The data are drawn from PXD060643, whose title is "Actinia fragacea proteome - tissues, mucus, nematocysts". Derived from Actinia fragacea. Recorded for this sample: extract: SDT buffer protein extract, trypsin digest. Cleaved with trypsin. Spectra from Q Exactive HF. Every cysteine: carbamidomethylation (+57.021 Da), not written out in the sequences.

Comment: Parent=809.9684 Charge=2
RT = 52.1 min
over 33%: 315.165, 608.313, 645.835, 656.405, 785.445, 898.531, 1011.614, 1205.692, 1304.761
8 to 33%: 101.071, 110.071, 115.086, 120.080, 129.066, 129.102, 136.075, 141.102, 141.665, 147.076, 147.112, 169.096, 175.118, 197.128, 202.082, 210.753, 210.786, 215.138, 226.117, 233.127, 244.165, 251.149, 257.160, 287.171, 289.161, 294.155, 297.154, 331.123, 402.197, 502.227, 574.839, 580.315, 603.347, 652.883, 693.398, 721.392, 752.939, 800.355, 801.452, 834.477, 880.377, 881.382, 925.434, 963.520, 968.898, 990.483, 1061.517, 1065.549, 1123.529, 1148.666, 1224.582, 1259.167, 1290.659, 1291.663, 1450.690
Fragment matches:
y1 +R 175.118
y6 656.405
y7 +E 785.445
y8 +L 898.531
y9 +I 1011.614
y10 +H 1148.666
y10 2+ 574.839
y11 +G 1205.692
y11 2+ 603.347
y12 +V 1304.761
y12 2+ 652.883
y14 2+ +SI 752.939
b2 +NS 202.082
b3 +I 315.165
b6 +VGH 608.313
b7 +I 721.392
b8 +L 834.477
b9 +E 963.520
b3-H2O 297.154
a3 287.171
a6 580.315
a7 693.398
p-NH3 2+ 801.452
internal HI 251.149
internal VGH 294.155
imm. H 110.071
Rank 1: NSIVGHILEP(ox)AIIAR 70%
Measured neutral mass: 1617.922 Da